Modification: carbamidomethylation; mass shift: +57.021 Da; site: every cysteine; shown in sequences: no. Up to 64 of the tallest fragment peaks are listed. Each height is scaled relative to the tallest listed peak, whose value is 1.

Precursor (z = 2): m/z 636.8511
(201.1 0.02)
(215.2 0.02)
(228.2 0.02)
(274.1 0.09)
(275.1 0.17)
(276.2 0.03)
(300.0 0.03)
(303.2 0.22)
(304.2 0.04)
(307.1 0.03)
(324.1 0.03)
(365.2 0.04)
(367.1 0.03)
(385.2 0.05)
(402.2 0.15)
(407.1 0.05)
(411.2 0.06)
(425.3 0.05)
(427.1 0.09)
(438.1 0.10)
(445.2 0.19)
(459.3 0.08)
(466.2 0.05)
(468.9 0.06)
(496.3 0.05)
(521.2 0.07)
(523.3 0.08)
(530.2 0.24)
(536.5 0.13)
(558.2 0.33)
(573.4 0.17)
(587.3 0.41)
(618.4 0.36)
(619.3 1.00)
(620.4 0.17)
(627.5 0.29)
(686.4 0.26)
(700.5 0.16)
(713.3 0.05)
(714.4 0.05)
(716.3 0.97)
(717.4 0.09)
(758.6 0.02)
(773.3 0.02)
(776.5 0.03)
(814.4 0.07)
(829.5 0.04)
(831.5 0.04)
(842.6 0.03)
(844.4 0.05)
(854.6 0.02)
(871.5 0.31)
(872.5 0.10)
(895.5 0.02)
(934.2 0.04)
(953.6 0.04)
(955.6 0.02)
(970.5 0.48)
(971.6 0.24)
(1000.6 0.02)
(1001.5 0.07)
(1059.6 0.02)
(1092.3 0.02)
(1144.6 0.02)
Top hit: (+26)-IYVGNLPTDVR - highly likely
Explained intensity: 36%
Bonds covered: 6 of 10
From protein: Serine/arginine-rich splicing factor 9 (SRSF9, Q13242)
Position in protein: 16-26
Protein's organism: Homo sapiens
Residues the ladder does not order: I1-Y2, P7-D9, V10-R11
Peak annotations:
970.5: y9
587.3: y5
871.5: y8
686.4: b6
971.6: y9 isotope
303.2: b2
573.4: b5
275.1: a2
700.5: y6
402.2: b3
872.5: y8 isotope
274.1: y2
459.3: b4
814.4: y7
385.2: b3-NH3
953.6: y9-NH3

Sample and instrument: The sample material stems from Homo sapiens. Experimental condition: strain: MCF-7; material: cells; extract: immunoprecipitate, in-gel trypsin digest. Enzyme used for proteolysis: trypsin. The fragment scans are low resolution (about ±0.5 m/z).